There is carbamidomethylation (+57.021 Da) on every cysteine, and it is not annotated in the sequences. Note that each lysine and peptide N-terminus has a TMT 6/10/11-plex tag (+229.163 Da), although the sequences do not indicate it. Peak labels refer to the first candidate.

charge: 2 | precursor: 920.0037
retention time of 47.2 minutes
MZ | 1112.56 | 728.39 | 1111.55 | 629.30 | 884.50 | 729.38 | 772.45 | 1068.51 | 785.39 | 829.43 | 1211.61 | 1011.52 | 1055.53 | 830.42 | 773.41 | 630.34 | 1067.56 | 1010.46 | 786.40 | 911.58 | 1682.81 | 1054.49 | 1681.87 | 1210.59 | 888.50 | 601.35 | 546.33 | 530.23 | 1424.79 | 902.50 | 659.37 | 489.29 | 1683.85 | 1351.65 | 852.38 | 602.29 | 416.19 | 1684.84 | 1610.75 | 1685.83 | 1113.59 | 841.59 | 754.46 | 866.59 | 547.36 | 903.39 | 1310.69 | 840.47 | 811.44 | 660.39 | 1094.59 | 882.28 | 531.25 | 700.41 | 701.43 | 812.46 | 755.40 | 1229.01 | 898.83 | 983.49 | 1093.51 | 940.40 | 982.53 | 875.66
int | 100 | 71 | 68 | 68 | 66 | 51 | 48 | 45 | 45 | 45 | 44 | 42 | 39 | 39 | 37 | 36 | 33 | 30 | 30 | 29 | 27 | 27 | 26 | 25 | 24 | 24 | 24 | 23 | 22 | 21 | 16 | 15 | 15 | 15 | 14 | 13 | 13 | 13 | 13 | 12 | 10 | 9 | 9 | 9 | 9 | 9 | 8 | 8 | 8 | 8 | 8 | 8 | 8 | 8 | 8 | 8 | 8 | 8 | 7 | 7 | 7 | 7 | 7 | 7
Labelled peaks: [(489.29, "y2"), (546.33, "y3"), (659.37, "y4"), (772.45, "y5"), (829.43, "y6"), (1054.49, "y8"), (1111.55, "y9"), (1210.59, "y10"), (416.19, "b2"), (530.23, "b4"), (629.30, "b5"), (728.39, "b6"), (785.39, "b7"), (1010.46, "b9"), (1067.56, "b10"), (754.46, "y5-H2O"), (811.44, "y6-H2O"), (940.40, "y7-NH3"), (1093.51, "y9-H2O"), (1094.59, "y9-NH3"), (601.35, "a5"), (700.41, "a6"), (982.53, "a9"), (531.25, "b4 iso1"), (547.36, "y3 iso1"), (630.34, "b5 iso1"), (660.39, "y4 iso1")]
Peptide call: GEGGVVGPQGP(+15.99)P(+15.99)GP(+15.99)K
Estimated confidence: 90%
Mods: oxidation on P11, oxidation on P12 and oxidation on P14; Calculated mass: 1837.9940 Da; Explained intensity: 45%; Backbone bonds with an ion: 10 of 14; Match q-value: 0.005; Protein match: Collagen alpha-1(VIII) chain (Col8a1, Q00780); Species: Mus musculus; Observed mass: 1837.993 Da; Residues the ladder does not order: G1-E2, P8-Q9, P14-K15

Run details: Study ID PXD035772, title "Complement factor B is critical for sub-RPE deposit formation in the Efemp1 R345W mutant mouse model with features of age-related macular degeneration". The material is from Mus musculus. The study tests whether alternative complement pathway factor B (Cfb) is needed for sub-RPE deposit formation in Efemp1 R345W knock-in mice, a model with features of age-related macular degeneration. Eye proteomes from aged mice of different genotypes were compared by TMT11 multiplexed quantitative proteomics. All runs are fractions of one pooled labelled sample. Digestion enzyme: trypsin. Peptides were fragmented with CID and the spectra were recorded on Orbitrap Fusion Lumos. Fragment tolerance: 0.5 m/z.